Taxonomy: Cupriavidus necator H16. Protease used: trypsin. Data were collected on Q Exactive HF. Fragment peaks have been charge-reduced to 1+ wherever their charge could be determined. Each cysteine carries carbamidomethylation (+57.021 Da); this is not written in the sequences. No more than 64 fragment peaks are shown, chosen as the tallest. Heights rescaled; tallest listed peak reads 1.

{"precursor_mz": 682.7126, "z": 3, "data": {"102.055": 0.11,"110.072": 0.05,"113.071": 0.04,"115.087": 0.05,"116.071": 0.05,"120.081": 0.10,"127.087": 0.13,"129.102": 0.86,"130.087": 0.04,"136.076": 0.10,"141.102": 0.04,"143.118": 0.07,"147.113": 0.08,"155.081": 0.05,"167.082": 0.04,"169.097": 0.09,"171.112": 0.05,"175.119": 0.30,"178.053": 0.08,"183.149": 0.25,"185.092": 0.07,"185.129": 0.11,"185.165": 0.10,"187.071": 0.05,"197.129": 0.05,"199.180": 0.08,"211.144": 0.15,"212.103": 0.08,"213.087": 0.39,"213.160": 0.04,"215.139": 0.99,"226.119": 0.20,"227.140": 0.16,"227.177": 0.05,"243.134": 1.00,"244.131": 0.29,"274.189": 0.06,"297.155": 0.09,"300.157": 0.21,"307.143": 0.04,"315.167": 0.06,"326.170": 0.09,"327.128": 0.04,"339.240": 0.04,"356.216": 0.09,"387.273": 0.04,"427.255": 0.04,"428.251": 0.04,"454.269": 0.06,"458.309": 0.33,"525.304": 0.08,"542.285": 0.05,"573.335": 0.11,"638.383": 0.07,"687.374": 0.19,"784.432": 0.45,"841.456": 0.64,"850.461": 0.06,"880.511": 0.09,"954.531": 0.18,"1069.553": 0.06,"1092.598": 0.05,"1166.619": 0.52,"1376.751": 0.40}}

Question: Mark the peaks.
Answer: y1 (175.119) | y2 (274.189) | y3 (387.273) | y4 (458.309) | y5 (573.335) | y6 (687.374) | y7 (784.432) | y8 (841.456) | y9 (954.531) | y10 (1069.553) | y11 (1166.619) | y13 (1376.751) | b2 (243.134) | b3 (356.216) | b4 (427.255) | b5 (542.285) | b8 (880.511) | b10 (1092.598) | a2 (215.139) | int GP-CO (127.087) | int IG-CO (143.118) | int GP (155.081) | int IG (171.112) | int PI-CO (183.149) | int PD-CO (185.092) | int LA (185.129) | int LV-CO (185.165) | int AD (187.071) | int PI (211.144) | int PN (212.103) | int PD (213.087) | int LV (213.160) | int DK (244.131) | int LAD (300.157) | int ADK (315.167) | int IPD (326.170) | int PND (327.128) | int KPI (339.240) | int LADK (428.251) | int DKPI (454.269) | Imm-E (102.055)

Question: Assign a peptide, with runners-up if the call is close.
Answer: IELADKPIPDIGPNDALVR
P(correct): 99%

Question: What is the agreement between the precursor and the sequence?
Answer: Taking 682.7125 as the calculated m/z, the error equals +0.1 ppm.